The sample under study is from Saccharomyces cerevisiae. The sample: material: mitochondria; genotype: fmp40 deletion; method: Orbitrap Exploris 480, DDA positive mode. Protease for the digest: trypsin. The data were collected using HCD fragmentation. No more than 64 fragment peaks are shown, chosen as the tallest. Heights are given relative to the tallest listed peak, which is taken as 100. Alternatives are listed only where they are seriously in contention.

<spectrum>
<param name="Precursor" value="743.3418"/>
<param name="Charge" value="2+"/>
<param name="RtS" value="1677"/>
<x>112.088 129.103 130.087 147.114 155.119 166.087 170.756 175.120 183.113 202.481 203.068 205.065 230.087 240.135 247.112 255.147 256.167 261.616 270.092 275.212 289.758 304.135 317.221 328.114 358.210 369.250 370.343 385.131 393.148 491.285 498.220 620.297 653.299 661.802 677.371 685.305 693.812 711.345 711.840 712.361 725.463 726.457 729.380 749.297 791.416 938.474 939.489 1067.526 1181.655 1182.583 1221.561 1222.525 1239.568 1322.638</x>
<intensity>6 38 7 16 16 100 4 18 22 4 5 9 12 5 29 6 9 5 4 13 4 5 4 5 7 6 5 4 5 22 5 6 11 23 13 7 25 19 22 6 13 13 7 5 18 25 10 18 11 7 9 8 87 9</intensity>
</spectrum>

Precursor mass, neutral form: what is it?
By the relation M = (m/z − 1.00728) × 2, M is 1484.669 Da.

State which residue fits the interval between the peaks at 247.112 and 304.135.
It works out to 57.023, which fits glycine (G) (residue mass 57.021).

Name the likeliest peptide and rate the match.
VM(+15.99)GDEFNWSEKK
Probability: 0.99

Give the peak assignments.
m/z 1239.568: y10
m/z 129.103: y1-18
m/z 247.112: b2
m/z 693.812: y11(2+)
m/z 938.474: y7
m/z 183.113: b2-64
m/z 711.840: prec-64(2+) M+1
m/z 491.285: y4
m/z 711.345: prec-64(2+)
m/z 791.416: y6
m/z 1067.526: y8
m/z 147.114: y1
m/z 275.212: y2
m/z 677.371: y5
m/z 1221.561: y10-18
m/z 1222.525: y10-17
m/z 685.305: y11-17(2+)
m/z 130.087: y1-17
m/z 620.297: y10(2+)
m/z 240.135: b3-64
m/z 304.135: b3

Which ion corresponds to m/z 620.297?
The peak at m/z 620.297 comes from y10(2+), that is, the last 10 residues (GDEFNWSEKK), charge 2+.

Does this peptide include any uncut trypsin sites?
Yes, 1; the enzyme did not cut after K11.